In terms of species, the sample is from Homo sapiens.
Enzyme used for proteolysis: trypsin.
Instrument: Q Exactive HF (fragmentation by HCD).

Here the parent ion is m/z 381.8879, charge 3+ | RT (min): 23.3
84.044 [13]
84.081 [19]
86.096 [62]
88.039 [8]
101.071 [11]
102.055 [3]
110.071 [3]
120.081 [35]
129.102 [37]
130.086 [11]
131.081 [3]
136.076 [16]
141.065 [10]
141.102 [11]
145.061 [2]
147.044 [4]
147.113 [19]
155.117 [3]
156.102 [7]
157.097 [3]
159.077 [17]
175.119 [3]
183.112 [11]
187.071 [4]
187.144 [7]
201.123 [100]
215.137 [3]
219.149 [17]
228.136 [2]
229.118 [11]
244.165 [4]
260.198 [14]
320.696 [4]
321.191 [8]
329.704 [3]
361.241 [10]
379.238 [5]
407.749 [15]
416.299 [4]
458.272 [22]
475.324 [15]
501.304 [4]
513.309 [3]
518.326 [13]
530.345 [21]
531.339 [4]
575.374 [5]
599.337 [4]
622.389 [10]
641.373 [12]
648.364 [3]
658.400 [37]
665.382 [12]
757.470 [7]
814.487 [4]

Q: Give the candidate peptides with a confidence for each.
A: DLTGVQNLRK (confidence 99%)

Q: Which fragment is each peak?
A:
ion	m/z
y1	147.113
y3	416.299
y4	530.345
y5	658.400
y5++	329.704
y6	757.470
y6++	379.238
y7	814.487
y7++	407.749
y8++	458.272
b2	229.118
y1-H2O	129.102
y1-NH3	130.086
y4-NH3	513.309
y5-NH3	641.373
y5-NH3++	321.191
a1	88.039
a2	201.123
int TG-CO	131.081
int TG-H2O	141.065
int GV	157.097
int TG	159.077
int VQ	228.136
immonium Q-NH3	84.044
immonium K-NH3	84.081
immonium L/I	86.096
immonium Q	101.071

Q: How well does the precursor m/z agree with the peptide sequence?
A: Theory gives m/z 381.8875; the error is then +1.0 ppm.

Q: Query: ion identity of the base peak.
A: What appears at m/z 201.123 is a2, namely the first 2 residues (DL), charge 1+, minus CO.

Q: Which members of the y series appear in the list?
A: y1, y3, y4, y5, y6, y7 and y8.